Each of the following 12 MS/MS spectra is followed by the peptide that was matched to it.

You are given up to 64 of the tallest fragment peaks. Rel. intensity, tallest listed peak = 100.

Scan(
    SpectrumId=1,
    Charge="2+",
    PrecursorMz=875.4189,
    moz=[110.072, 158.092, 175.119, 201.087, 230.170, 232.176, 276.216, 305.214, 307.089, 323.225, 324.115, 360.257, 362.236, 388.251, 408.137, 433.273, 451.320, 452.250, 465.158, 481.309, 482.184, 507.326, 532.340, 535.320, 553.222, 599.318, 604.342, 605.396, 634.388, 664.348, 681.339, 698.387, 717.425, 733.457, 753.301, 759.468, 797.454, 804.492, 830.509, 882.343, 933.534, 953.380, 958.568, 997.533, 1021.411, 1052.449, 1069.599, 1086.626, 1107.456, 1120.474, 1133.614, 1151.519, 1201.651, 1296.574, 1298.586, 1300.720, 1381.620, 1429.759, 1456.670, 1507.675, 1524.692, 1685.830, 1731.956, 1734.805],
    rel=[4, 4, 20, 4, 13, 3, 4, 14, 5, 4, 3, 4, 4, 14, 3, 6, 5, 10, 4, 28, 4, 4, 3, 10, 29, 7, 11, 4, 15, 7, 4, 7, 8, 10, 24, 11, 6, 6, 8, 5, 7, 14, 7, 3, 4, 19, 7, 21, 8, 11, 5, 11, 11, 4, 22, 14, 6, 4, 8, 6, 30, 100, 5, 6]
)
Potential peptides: {"[+304.2071]-M[+15.9949]FVVAEAEAGTC[+45.9877]R": "90%"}
Protein's organism: Mus musculus
Annotation:
- 158.09: y1-NH3
- 175.12: y1
- 305.21: tag ion
- 307.09: y2-NH3
- 324.12: y2
- 408.14: y3-NH3
- 452.25: b1
- 465.16: y4-NH3
- 482.18: y4
- 535.32: b2-CH4SO
- 553.22: y5
- 599.32: b2
- 634.39: b3-CH4SO
- 698.39: b3
- 733.46: b4-CH4SO
- 753.30: y7
- 797.45: b4
- 804.49: b5-CH4SO
- 882.34: y8
- 933.53: b6-CH4SO
- 953.38: y9
- 997.53: b6
- 1052.45: y10
- 1133.61: b8-CH4SO
- 1151.52: y11
- 1298.59: y12

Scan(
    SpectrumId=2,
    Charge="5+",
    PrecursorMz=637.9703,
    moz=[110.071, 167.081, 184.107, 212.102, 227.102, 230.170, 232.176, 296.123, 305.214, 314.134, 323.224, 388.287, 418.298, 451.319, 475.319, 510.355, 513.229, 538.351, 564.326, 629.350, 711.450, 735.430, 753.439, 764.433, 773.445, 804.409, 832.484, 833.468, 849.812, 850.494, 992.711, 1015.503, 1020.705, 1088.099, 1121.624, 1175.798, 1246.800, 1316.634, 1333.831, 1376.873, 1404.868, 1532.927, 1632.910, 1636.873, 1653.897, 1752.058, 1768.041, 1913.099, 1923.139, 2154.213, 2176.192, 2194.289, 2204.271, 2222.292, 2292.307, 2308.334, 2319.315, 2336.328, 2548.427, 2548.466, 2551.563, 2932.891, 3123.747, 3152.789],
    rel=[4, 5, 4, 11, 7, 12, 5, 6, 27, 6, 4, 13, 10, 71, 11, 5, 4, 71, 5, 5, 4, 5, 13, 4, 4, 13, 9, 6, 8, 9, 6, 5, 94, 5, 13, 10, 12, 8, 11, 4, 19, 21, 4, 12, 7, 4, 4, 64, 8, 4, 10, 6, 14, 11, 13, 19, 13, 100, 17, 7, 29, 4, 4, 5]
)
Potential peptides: {"[TMTpro]-LGIK[TMTpro]PESAQPHRPTTNPNTSK[TMTpro]": "99%"}
Modified residues: a TMTpro tag on the N-terminus, a TMTpro tag on K4 and a TMTpro tag on K21 | Order not shown by the fragments: I3-K4, P5-E6, P10-R12, P13-T15
Annotation:
- 110.07: imm. H
- 184.11: internal NP-CO
- 212.10: internal NP
- 227.10: internal PE
- 296.12: internal PES-H2O
- 305.21: tag ion
- 314.13: internal PES
- 418.30: b1
- 451.32: y1
- 475.32: b2
- 513.23: internal PESAQ
- 538.35: y2
- 735.43: y4-H2O
- 753.44: y4
- 832.48: y5-H2O
- 833.47: y5-NH3
- 849.81: b18^3+
- 850.49: y5
- 992.71: a4
- 1020.71: b4
- 1246.80: b6
- 1333.83: b7
- 1376.87: a8
- 1404.87: b8
- 1532.93: b9
- 1636.87: y12-NH3
- 1653.90: y12
- 1923.14: b12
- 2194.29: a15
- 2204.27: b15-H2O
- 2222.29: b15
- 2308.33: a16
- 2319.32: b16-NH3
- 2336.33: b16

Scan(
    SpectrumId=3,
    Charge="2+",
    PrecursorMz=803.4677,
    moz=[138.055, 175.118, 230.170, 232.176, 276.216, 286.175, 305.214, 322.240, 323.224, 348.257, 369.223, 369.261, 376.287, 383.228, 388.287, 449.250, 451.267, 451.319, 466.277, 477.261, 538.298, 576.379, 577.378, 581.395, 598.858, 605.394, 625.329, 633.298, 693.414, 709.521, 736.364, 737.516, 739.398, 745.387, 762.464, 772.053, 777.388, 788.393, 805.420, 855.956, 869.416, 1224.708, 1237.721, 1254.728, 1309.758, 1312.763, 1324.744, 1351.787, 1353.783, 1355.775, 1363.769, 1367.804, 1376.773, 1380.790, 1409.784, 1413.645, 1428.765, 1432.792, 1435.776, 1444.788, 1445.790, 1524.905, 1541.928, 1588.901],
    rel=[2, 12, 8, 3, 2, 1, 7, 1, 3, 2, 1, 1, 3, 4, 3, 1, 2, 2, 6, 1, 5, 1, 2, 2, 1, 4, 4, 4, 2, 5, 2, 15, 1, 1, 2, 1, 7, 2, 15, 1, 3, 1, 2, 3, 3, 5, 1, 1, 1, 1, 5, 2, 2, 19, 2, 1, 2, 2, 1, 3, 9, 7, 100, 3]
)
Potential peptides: {"[TMTpro]-K[TMTpro]PM[Oxidation]SSYLR": "90%"}
Modified residues: a TMTpro tag on the N-terminus, a TMTpro tag on K1 and oxidation on M3 | Protein's organism: Mus musculus | Order not shown by the fragments: P2-M3, Y6-L7
Annotation:
- 175.12: y1
- 305.21: tag ion
- 451.27: y3
- 538.30: y4
- 625.33: y5
- 709.52: a1
- 737.52: b1
- 805.42: y7-CH4SO
- 869.42: y7
- 1254.73: b6-CH4SO

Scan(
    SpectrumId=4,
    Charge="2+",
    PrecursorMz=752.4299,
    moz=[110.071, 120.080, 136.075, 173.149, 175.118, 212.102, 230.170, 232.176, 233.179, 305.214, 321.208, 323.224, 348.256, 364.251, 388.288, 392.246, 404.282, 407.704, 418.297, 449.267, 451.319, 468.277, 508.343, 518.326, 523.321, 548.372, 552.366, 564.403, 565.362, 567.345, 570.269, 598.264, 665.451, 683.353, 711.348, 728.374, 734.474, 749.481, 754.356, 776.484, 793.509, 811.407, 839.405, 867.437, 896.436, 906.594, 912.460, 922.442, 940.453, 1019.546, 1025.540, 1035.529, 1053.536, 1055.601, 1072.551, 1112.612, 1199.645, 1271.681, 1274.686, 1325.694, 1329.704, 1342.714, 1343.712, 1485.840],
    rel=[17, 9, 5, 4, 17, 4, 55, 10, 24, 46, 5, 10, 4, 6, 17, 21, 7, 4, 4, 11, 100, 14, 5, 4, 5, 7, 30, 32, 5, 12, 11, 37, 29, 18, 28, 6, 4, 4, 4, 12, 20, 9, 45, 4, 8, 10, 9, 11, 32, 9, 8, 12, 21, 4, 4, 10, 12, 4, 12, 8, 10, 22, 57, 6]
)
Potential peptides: {"[+304.2071]-SGC[+45.9877]IQTLK[+304.2071]": "90%"}
Protein's organism: Mus musculus
Annotation:
- 305.21: tag ion
- 364.25: a1
- 392.25: b1
- 449.27: b2
- 451.32: y1
- 564.40: y2
- 570.27: a3
- 598.26: b3
- 665.45: y3
- 683.35: a4
- 711.35: b4
- 776.48: y4-NH3
- 793.51: y4
- 811.41: a5
- 839.41: b5
- 906.59: y5
- 912.46: a6
- 922.44: b6-H2O
- 940.45: b6
- 1025.54: a7
- 1035.53: b7-H2O
- 1053.54: b7
- 1112.61: y7

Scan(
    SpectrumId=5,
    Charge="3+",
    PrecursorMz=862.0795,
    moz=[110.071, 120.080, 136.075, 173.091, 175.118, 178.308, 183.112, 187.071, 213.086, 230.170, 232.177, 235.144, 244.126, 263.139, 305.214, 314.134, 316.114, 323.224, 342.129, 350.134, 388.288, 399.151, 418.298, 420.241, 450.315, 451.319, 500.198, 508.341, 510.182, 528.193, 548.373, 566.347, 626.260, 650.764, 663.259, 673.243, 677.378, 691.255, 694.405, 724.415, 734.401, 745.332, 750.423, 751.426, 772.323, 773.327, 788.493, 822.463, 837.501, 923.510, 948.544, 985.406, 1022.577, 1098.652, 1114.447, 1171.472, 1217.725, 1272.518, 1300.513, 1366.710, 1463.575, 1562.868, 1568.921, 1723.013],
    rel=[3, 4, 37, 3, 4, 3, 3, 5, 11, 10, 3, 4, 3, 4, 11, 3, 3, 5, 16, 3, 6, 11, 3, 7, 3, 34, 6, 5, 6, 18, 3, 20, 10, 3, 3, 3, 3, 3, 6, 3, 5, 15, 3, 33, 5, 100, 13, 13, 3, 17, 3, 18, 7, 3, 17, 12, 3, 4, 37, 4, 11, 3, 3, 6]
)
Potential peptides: {"[+304.2071]-DC[+45.9877]GFPDEGEYVVTAGQDK[+304.2071]": "90%"}
Protein's organism: Mus musculus
Annotation:
- 120.08: imm. F
- 136.08: imm. Y
- 173.09: internal TA
- 187.07: internal EG
- 213.09: internal PD
- 235.14: internal YV-CO
- 263.14: internal YV
- 305.21: tag ion
- 316.11: internal EGE
- 342.13: internal PDE
- 350.13: internal GEY
- 399.15: internal PDEG
- 420.24: b1
- 451.32: y1
- 528.19: internal PDEGE
- 566.35: y2
- 626.26: b3
- 677.38: y3-NH3
- 691.26: internal PDEGEY
- 694.41: y3
- 734.40: y4-NH3
- 745.33: a4
- 751.43: y4
- 773.33: b4
- 822.46: y5
- 923.51: y6
- 985.41: b6
- 1022.58: y7
- 1114.45: b7
- 1171.47: b8
- 1272.52: a9
- 1300.51: b9
- 1463.58: b10

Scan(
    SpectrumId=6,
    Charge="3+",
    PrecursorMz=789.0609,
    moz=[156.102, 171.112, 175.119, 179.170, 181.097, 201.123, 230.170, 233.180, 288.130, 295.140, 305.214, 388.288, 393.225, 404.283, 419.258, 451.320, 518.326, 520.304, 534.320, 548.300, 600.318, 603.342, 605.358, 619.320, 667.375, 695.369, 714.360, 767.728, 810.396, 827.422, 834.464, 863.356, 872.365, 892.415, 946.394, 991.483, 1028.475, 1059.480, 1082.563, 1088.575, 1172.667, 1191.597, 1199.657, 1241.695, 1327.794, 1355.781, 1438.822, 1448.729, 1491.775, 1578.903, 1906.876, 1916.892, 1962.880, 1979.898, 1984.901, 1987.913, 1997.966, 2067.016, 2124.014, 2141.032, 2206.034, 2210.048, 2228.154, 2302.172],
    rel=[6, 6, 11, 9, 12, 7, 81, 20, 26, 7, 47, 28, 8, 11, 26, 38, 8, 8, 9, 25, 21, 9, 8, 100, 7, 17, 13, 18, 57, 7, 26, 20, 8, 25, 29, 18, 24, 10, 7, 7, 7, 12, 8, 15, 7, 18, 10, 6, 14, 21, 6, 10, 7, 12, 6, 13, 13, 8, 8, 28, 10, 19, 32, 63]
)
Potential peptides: {"[+304.2071]-NEFDK[+304.2071]LM[+15.9949]C[+45.9877]NC[+45.9877]K[+304.2071]": "90%"}
Protein's organism: Mus musculus
Annotation:
- 305.21: tag ion
- 419.26: b1
- 451.32: y1
- 520.30: a2
- 548.30: b2
- 600.32: y2
- 667.38: a3
- 695.37: b3
- 714.36: y3
- 767.73: p-CH4SO^3+
- 810.40: b4
- 863.36: y4
- 946.39: y5-CH4SO
- 1059.48: y6-CH4SO
- 1327.79: a6
- 1355.78: b6
- 1438.82: b7-CH4SO
- 1491.78: y7-CH4SO

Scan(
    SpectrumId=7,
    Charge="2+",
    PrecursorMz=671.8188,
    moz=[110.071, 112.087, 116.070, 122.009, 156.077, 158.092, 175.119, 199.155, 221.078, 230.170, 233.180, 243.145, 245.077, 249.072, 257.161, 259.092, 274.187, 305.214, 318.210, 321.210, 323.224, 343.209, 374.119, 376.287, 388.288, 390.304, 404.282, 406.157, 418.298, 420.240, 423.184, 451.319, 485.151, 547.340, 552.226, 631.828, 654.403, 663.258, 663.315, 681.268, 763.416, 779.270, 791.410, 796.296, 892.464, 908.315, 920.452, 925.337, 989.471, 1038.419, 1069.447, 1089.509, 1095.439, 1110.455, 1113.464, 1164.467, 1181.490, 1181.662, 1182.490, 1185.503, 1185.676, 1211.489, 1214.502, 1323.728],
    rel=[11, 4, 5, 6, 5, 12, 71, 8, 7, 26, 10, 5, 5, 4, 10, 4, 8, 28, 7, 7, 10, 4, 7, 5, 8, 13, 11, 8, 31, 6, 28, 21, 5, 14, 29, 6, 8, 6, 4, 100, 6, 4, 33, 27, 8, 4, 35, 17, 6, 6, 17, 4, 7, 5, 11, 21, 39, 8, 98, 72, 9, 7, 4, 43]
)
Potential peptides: {"[+304.2071]-IEDEEC[+45.9877]VR": "90%"}
Protein's organism: Mus musculus
Annotation:
- 112.09: imm. R-NH3
- 158.09: y1-NH3
- 175.12: y1
- 221.08: internal C[+45.9877]V-CO
- 245.08: internal ED
- 249.07: internal C[+45.9877]V
- 257.16: y2-NH3
- 259.09: internal EE
- 274.19: y2
- 305.21: tag ion
- 374.12: internal EDE
- 390.30: a1
- 406.16: y3-NH3
- 418.30: b1
- 423.18: y3
- 547.34: b2
- 552.23: y4
- 663.26: y5-H2O
- 681.27: y5
- 763.42: a4
- 779.27: y6-NH3
- 791.41: b4
- 796.30: y6
- 908.32: y7-NH3
- 920.45: b5
- 925.34: y7
- 1069.45: b6

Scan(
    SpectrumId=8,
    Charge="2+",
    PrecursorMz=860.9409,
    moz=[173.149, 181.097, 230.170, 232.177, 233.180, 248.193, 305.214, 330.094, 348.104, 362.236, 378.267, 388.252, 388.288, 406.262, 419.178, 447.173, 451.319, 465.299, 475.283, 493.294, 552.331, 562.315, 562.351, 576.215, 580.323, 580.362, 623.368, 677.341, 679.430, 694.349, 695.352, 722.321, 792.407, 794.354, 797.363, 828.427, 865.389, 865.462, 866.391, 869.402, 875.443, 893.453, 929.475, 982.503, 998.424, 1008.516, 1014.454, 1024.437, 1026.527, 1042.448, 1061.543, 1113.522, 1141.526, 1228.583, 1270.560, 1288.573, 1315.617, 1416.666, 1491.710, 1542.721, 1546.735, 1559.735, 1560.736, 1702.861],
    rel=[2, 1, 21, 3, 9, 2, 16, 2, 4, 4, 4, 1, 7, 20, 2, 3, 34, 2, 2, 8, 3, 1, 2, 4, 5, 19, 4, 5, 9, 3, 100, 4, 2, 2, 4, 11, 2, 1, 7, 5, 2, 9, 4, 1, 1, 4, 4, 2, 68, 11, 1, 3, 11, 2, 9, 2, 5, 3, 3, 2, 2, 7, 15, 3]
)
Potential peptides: {"[+304.2071]-TSSDPTC[+45.9877]VEK[+304.2071]": "90%"}
Protein's organism: Mus musculus
Annotation:
- 305.21: tag ion
- 330.09: internal PTC[+45.9877]-H2O
- 348.10: internal PTC[+45.9877]
- 378.27: a1
- 406.26: b1
- 447.17: internal PTC[+45.9877]V
- 451.32: y1
- 465.30: a2
- 475.28: b2-H2O
- 493.29: b2
- 552.33: a3
- 562.32: b3-H2O
- 562.35: y2-H2O
- 576.22: internal PTC[+45.9877]VE
- 580.32: b3
- 580.36: y2
- 677.34: b4-H2O
- 679.43: y3
- 695.35: b4
- 792.41: b5
- 828.43: y4
- 865.46: a6
- 875.44: b6-H2O
- 893.45: b6
- 929.48: y5
- 1008.52: y6-H2O
- 1014.45: a7
- 1024.44: b7-H2O
- 1026.53: y6
- 1042.45: b7
- 1113.52: a8
- 1141.53: b8
- 1228.58: y8
- 1270.56: b9
- 1315.62: y9

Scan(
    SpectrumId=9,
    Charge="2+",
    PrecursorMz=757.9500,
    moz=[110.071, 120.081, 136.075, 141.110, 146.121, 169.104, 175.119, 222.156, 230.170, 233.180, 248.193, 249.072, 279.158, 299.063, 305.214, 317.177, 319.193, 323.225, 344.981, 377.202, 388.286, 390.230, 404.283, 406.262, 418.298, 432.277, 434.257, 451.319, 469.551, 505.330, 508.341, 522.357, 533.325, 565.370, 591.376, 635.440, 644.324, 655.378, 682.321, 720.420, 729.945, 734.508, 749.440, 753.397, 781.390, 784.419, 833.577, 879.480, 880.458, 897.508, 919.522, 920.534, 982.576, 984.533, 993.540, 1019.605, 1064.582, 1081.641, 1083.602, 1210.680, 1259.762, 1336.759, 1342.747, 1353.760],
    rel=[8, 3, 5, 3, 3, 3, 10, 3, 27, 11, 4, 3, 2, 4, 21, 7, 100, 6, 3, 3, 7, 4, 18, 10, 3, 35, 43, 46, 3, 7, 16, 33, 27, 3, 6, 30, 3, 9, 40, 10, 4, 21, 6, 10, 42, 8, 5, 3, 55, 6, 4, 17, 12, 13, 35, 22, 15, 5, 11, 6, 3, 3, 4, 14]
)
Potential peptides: {"[+304.2071]-EVC[+45.9877]VVLAK[+304.2071]": "90%"}
Protein's organism: Mus musculus
Annotation:
- 249.07: internal VC[+45.9877]
- 305.21: tag ion
- 406.26: a1
- 434.26: b1
- 451.32: y1
- 505.33: a2
- 522.36: y2
- 533.33: b2
- 635.44: y3
- 682.32: b3
- 734.51: y4
- 749.44: p-NH3^2+
- 753.40: a4
- 781.39: b4
- 833.58: y5
- 880.46: b5
- 982.58: y6
- 993.54: b6
- 1064.58: b7
- 1081.64: y7

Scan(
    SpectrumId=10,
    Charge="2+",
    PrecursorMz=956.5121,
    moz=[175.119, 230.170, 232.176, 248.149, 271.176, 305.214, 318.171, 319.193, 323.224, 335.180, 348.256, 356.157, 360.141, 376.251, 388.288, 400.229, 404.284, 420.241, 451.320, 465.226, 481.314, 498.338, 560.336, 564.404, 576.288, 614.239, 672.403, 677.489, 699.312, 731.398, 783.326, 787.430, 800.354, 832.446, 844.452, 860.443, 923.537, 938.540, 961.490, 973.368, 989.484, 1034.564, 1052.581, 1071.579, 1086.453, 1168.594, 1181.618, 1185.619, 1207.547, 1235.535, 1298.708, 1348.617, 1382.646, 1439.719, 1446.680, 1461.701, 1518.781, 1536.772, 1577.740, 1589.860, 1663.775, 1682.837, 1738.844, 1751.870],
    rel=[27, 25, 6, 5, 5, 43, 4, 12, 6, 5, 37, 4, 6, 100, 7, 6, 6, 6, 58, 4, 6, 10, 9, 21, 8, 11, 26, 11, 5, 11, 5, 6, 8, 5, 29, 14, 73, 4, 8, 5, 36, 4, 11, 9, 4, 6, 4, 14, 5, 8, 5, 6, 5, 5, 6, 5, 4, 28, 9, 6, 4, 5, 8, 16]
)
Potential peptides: {"[+304.2071]-APSGNEEPC[+45.9877]LLK[+304.2071]": "90%"}
Protein's organism: Mus musculus
Annotation:
- 305.21: tag ion
- 348.26: a1
- 356.16: internal PSGN
- 360.14: internal PC[+45.9877]L
- 376.25: b1
- 451.32: y1
- 560.34: b3
- 564.40: y2
- 614.24: internal PSGNEE
- 677.49: y3
- 731.40: b5
- 832.45: a6
- 860.44: b6
- 923.54: y5
- 961.49: a7
- 989.48: b7
- 1034.56: y6-H2O
- 1052.58: y6
- 1181.62: y7
- 1207.55: a9
- 1235.54: b9
- 1348.62: b10
- 1439.72: y10
- 1461.70: b11
- 1536.77: y11

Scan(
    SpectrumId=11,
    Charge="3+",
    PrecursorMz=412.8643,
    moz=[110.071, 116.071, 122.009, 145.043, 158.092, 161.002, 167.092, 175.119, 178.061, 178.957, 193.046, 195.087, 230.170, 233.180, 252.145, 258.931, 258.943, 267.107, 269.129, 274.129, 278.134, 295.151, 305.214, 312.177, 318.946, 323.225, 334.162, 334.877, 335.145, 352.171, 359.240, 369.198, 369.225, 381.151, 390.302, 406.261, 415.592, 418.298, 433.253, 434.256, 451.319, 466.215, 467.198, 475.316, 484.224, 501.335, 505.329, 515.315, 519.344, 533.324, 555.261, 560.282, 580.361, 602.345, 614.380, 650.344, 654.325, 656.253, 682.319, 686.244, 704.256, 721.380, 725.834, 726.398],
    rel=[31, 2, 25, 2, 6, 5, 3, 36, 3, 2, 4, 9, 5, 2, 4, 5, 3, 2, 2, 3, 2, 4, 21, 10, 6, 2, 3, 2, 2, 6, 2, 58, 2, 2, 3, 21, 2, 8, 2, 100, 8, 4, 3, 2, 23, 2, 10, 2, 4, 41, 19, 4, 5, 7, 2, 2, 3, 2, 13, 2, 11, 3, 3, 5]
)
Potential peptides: {"[+304.2071]-EVC[+45.9877]ADGHR": "90%"}
Protein's organism: Mus musculus
Annotation:
- 110.07: imm. H
- 158.09: y1-NH3
- 167.09: internal GH-CO
- 175.12: y1
- 195.09: internal GH
- 269.13: y5-H2O^2+
- 278.13: y5^2+
- 295.15: y2-NH3
- 305.21: tag ion
- 312.18: y2
- 352.17: y3-NH3
- 369.20: y3
- 381.15: internal ADGH
- 406.26: a1
- 434.26: b1
- 466.22: y4-H2O
- 467.20: y4-NH3
- 484.22: y4
- 505.33: a2
- 515.32: b2-H2O
- 533.32: b2
- 555.26: y5
- 654.33: a3
- 682.32: b3
- 686.24: y6-H2O
- 704.26: y6

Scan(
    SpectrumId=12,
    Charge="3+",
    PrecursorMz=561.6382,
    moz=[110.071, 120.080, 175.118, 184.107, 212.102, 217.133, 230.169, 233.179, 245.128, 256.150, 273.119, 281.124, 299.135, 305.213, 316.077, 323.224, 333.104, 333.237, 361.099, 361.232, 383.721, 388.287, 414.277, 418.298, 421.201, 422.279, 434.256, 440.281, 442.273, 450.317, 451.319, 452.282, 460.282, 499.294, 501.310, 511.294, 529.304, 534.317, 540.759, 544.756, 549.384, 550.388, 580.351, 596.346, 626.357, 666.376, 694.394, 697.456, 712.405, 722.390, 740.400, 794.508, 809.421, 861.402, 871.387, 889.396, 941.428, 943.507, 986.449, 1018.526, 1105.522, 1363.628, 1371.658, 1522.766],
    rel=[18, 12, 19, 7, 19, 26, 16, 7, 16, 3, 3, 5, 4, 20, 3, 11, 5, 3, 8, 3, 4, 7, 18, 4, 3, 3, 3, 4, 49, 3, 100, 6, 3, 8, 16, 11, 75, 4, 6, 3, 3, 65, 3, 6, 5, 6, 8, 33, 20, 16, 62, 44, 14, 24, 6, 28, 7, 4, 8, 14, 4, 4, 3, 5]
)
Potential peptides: {"[+304.2071]-HSPNC[+45.9877]PFVK[+304.2071]": "90%"}
Protein's organism: Mus musculus
Annotation:
- 110.07: imm. H
- 120.08: imm. F
- 184.11: internal PN-CO
- 212.10: internal PN
- 217.13: internal PF-CO
- 245.13: internal PF
- 256.15: b2-H2O^2+
- 281.12: internal SPN-H2O
- 299.14: internal SPN
- 305.21: tag ion
- 361.10: internal PNC[+45.9877]
- 414.28: a1
- 442.27: b1
- 451.32: y1
- 501.31: a2
- 511.29: b2-H2O
- 529.30: b2
- 550.39: y2
- 626.36: b3
- 697.46: y3
- 712.41: a4
- 722.39: b4-H2O
- 740.40: b4
- 794.51: y4
- 861.40: a5
- 871.39: b5-H2O
- 889.40: b5
- 943.51: y5
- 986.45: b6

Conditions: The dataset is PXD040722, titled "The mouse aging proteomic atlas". The sample material stems from Mus musculus. Digestion protease: trypsin. The data come from Orbitrap Fusion Lumos.